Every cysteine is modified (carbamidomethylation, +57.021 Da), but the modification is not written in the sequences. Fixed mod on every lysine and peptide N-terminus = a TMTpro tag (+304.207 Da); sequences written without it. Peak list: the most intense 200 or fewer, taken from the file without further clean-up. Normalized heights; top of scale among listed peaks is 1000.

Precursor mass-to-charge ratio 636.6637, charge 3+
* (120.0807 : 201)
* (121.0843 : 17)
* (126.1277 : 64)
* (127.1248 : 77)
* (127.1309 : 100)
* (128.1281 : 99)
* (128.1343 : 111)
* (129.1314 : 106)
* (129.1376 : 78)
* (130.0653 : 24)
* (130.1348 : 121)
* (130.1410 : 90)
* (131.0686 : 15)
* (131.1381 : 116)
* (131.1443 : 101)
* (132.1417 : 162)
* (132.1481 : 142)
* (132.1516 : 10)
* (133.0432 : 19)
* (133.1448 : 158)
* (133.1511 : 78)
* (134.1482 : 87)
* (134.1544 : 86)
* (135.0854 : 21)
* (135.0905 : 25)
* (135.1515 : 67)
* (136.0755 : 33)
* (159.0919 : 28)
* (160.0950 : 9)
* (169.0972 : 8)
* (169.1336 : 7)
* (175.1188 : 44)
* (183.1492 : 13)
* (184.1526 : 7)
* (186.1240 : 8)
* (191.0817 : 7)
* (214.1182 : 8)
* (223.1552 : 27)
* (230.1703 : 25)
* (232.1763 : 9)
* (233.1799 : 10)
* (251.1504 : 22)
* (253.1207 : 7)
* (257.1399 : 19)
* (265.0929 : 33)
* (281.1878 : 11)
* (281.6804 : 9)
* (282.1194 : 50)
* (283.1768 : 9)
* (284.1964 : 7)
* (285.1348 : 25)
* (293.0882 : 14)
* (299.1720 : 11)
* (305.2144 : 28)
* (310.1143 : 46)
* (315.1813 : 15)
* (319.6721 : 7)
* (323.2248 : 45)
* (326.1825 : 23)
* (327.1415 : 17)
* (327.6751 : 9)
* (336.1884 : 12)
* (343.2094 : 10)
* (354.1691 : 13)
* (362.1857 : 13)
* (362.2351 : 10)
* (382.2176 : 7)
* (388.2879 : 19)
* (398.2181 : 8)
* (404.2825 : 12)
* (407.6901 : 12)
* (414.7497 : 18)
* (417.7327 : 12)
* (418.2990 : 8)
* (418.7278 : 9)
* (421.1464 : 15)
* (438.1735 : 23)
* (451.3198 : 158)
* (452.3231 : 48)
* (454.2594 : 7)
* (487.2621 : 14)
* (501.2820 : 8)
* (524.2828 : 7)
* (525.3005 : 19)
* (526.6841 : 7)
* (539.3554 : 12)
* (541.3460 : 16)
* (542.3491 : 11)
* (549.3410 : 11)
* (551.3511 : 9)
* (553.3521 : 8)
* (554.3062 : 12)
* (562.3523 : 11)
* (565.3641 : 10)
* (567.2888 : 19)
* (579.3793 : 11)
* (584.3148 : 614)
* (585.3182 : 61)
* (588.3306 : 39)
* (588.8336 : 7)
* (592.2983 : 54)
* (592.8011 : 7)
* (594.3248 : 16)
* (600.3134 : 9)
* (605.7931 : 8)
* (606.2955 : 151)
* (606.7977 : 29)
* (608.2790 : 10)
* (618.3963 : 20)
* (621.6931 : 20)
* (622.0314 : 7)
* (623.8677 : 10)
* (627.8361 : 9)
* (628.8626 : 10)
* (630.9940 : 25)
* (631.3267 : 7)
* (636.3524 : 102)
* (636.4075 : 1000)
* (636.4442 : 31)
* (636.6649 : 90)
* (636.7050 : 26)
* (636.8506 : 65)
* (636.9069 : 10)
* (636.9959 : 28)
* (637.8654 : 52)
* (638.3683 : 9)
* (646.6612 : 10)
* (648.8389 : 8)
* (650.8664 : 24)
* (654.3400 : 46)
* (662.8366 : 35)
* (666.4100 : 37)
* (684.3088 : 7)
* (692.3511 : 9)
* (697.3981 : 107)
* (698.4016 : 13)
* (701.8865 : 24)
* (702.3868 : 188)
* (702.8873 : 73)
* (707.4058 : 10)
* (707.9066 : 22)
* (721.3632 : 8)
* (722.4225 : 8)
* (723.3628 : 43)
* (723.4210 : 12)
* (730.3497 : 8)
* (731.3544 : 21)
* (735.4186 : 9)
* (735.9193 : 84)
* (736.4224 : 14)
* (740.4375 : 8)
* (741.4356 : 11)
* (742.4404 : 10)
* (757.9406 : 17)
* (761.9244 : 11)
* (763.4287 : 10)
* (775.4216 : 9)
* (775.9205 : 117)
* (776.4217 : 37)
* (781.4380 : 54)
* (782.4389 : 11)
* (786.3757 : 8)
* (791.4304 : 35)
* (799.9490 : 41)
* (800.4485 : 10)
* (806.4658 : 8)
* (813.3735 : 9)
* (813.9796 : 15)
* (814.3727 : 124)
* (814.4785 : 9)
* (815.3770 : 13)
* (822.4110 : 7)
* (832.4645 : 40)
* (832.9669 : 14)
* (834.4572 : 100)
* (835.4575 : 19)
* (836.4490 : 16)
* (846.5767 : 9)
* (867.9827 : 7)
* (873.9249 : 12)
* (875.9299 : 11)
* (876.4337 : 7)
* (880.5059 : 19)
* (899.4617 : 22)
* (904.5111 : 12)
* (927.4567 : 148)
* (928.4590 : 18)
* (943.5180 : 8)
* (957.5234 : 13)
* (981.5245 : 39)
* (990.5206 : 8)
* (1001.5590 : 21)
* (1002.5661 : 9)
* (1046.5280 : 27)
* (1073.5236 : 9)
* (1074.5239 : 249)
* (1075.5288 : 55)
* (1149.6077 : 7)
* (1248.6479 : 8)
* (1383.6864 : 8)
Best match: GYECLFHIPGSPAR
Chance of being right: 0.99
Chemical formula: C80[13C]7H131N21[15N]2O23S
Precursor mass error: +0.4 ppm
Matched intensity: 54%
Protein: Plexin-A1 (Plxna1, P70206)
Neutral mass: 1906.969 Da
Order not shown by the fragments: G10-S11, P12-A13
Peak identities:
* 175.1188 = y1
* 343.2094 = y3
* 487.2621 = y5
* 584.3148 = y6
* 697.3981 = y7
* 834.4572 = y8
* 417.7327 = y8(2+)
* 981.5245 = y9
* 1383.6864 = y12
* 692.3511 = y12(2+)
* 362.2351 = b1
* 525.3005 = b2
* 654.3400 = b3
* 814.3727 = b4
* 927.4567 = b5
* 1074.5239 = b6
* 606.2955 = b7(2+)
* 662.8366 = b8(2+)
* 326.1825 = y3-17
* 567.2888 = y6-17
* 786.3757 = a4
* 899.4617 = a5
* 1046.5280 = a6
* 630.9940 = precursor-17(3+)
* 636.6649 = precursor(3+)
* 169.0972 = internal PA
* 223.1552 = internal HI-28
* 251.1504 = internal HI
* 257.1399 = internal FH-28
* 285.1348 = internal FH
* 398.2181 = internal LFH
* 120.0807 = immonium F
* 133.0432 = immonium C(cam)
* 136.0755 = immonium Y
* 305.2144 = cleaved tag
* 126.1277 = reporter
* 127.1248 = reporter
* 127.1309 = reporter
* 128.1281 = reporter
* 128.1343 = reporter
* 129.1314 = reporter
* 129.1376 = reporter
* 130.1348 = reporter
* 130.1410 = reporter
* 131.1381 = reporter
* 131.1443 = reporter
* 132.1417 = reporter
* 132.1481 = reporter
* 132.1516 = reporter
* 133.1448 = reporter
* 133.1511 = reporter
* 134.1482 = reporter
* 134.1544 = reporter
* 135.1515 = reporter
* 121.0843 = immonium F+i
* 585.3182 = y6+i
* 606.7977 = b7(2+)+i
* 631.3267 = precursor-17(3+)+i
* 698.4016 = y7+i
* 815.3770 = b4+i
* 835.4575 = y8+i
* 928.4590 = b5+i
* 1075.5288 = b6+i

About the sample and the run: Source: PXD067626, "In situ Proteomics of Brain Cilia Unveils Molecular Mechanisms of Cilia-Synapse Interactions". The sample was prepared from Mus musculus. Cleaved with trypsin. The method of fragmentation was HCD.